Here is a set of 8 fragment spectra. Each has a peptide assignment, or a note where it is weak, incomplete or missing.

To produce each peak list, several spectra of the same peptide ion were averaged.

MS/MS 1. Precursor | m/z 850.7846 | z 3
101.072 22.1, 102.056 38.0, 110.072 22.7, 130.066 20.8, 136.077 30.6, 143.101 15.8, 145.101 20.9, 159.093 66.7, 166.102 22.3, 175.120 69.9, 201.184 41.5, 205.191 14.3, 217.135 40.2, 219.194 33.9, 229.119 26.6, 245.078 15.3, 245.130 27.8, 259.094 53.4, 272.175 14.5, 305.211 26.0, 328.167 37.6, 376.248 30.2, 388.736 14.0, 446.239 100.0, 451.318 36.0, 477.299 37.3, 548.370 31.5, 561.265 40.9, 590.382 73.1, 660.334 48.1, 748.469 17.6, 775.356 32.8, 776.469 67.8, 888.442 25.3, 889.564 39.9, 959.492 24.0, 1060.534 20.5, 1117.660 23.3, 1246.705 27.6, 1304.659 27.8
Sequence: (itraq8)-ATLWILDEPFTAIDVN(deam)GVDR (near certain, 99%)
Explained peaks: 175.120 is y1, 446.239 is y4, 561.265 is y5, 660.334 is y6, 775.356 is y7, 888.442 is y8, 959.492 is y9, 1060.534 is y10, 1304.659 is y12, 376.248 is b1, 477.299 is b2, 590.382 is b3, 776.469 is b4, 889.564 is b5, 1117.660 is b7, 1246.705 is b8, 748.469 is a4, 217.135 is int(PF-CO), 229.119 is int(LD), 245.078 is int(DE), 245.130 is int(PF), 102.056 is immonium E, 159.093 is immonium W, 305.211 is intact tag

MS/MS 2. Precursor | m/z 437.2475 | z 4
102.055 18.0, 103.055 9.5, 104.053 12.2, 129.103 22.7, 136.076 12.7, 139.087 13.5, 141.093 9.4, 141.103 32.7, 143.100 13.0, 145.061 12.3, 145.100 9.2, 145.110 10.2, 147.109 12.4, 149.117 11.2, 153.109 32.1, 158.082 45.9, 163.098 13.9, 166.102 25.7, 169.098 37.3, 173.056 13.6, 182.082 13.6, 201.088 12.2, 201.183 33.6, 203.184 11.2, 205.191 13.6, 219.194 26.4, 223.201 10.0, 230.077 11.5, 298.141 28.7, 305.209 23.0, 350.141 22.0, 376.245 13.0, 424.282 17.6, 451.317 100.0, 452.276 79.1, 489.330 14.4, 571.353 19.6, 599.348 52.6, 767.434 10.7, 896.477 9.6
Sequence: (itraq8)-FFPAEAN(deam)GGVK(itraq8) (near certain, 99%)
Explained peaks: 451.317 is y1, 452.276 is b1, 599.348 is b2, 767.434 is b4, 896.477 is b5, 424.282 is a1, 571.353 is a2, 230.077 is int(N(deam)GG), 298.141 is int(PAE), 102.055 is immonium E, 305.209 is intact tag

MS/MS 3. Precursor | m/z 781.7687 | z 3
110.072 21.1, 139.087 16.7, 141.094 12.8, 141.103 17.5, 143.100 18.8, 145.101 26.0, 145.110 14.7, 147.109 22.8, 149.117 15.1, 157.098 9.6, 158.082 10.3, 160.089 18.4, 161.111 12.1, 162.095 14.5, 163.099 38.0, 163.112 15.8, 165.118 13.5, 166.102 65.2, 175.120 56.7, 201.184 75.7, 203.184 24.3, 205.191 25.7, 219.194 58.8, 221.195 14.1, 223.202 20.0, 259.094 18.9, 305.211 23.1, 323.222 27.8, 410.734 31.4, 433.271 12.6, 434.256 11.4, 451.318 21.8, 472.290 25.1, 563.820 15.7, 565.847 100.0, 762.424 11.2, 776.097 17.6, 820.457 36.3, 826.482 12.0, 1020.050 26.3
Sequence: (itraq8)-FRPDTPEEYK(itraq8)PTVR (toss-up, 60%)
Explained peaks: 175.120 is y1, 472.290 is y4, 762.424 is y10^2, 820.457 is b4, 410.734 is b4^2, 776.097 is precursor-NH3^3, 305.211 is intact tag

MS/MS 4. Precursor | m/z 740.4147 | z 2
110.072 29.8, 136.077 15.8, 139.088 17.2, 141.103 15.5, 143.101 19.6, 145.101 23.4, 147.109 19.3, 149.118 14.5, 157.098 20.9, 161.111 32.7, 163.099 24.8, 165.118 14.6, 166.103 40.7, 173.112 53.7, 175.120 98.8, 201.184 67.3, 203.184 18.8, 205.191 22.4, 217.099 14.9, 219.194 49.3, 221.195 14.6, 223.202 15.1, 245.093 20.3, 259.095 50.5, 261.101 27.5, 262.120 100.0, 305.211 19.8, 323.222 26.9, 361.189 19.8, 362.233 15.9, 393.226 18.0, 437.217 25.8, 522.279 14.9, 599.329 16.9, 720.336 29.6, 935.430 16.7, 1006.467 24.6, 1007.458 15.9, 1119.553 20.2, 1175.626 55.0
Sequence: (itraq8)-GNVLAQAEAFR (very likely, 90%)
Explained peaks: 175.120 is y1, 393.226 is y3, 522.279 is y4, 361.189 is y6^2, 362.233 is b1, 305.211 is intact tag

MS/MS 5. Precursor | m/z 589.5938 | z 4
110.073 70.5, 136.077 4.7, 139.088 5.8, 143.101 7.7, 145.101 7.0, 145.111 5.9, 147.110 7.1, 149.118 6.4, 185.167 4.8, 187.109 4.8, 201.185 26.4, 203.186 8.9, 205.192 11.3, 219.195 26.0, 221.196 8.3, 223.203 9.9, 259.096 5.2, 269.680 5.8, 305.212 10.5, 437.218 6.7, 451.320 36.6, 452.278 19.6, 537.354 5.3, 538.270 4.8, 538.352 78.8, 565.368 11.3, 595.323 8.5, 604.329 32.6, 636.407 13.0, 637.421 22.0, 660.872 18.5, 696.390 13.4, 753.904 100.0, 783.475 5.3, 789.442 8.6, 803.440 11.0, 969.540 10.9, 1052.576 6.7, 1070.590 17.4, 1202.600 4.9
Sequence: (itraq8)-FLAFGETHLADVLVSK(itraq8) (near certain, 99%)
Explained peaks: 451.320 is y1, 538.352 is y2, 269.680 is y2^2, 637.421 is y3, 565.368 is b2, 636.407 is b3, 783.475 is b4, 969.540 is b6, 1070.590 is b7, 604.329 is b8^2, 660.872 is b9^2, 696.390 is b10^2, 753.904 is b11^2, 803.440 is b12^2, 1052.576 is b7-H2O, 595.323 is b8-H2O^2, 187.109 is int(VS), 437.218 is int(HLAD), 110.073 is immonium H, 305.212 is intact tag

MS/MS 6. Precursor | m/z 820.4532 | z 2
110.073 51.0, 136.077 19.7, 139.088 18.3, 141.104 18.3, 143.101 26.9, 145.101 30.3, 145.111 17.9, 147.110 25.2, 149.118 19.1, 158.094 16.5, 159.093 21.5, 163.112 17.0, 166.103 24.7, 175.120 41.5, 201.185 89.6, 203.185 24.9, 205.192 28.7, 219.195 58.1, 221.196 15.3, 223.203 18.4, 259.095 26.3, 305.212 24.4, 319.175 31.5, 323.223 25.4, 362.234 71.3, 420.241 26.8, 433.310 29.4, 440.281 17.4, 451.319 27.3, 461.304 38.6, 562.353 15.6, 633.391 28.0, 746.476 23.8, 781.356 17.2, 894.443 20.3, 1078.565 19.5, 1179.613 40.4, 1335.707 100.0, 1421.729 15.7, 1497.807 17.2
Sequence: (itraq8)-GVTAIITMTESGR (near certain, 99%)
Explained peaks: 175.120 is y1, 319.175 is y3, 781.356 is y7, 894.443 is y8, 1078.565 is y10, 1179.613 is y11, 362.234 is b1, 461.304 is b2, 562.353 is b3, 633.391 is b4, 746.476 is b5, 158.094 is y1-NH3, 433.310 is a2, 305.212 is intact tag

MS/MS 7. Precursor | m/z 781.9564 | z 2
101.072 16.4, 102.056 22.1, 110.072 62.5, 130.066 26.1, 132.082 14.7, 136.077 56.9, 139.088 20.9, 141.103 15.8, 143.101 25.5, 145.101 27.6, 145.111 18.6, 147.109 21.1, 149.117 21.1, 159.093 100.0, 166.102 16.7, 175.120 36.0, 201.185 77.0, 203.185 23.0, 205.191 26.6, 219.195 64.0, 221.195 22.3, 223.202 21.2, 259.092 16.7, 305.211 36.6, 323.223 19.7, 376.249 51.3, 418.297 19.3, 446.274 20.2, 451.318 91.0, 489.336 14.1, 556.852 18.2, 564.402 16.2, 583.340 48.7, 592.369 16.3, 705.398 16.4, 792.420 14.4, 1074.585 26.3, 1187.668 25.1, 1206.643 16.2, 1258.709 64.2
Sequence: (itraq8)-ALSELEQIVTR (very likely, 90%)
Explained peaks: 175.120 is y1, 1074.585 is y9, 1187.668 is y10, 376.249 is b1, 489.336 is b2, 101.072 is immonium Q, 102.056 is immonium E, 305.211 is intact tag

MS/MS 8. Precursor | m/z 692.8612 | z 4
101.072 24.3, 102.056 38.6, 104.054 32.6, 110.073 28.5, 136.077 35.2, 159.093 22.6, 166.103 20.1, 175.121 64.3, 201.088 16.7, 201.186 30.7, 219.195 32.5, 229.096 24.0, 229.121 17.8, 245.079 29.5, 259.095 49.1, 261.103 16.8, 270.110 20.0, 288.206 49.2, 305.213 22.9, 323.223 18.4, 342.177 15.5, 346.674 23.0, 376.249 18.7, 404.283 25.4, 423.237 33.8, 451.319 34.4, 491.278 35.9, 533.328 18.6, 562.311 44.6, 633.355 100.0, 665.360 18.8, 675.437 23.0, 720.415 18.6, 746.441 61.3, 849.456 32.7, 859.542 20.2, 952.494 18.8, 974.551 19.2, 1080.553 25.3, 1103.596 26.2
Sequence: (itraq8)-ADAALLDEMINNIQFIPGDFTR (near certain, 99%)
Explained peaks: 175.121 is y1, 423.237 is y3, 346.674 is y6^2, 952.494 is y8, 1080.553 is y9, 376.249 is b1, 491.278 is b2, 562.311 is b3, 633.355 is b4, 746.441 is b5, 974.551 is b7, 1103.596 is b8, 229.096 is int(NN), 229.121 is int(LD), 245.079 is int(DE), 270.110 is int(PGD), 342.177 is int(INN), 101.072 is immonium Q, 102.056 is immonium E, 104.054 is immonium M, 305.213 is intact tag

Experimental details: Sample source (organism): Escherichia coli. Ions fragmented via HCD.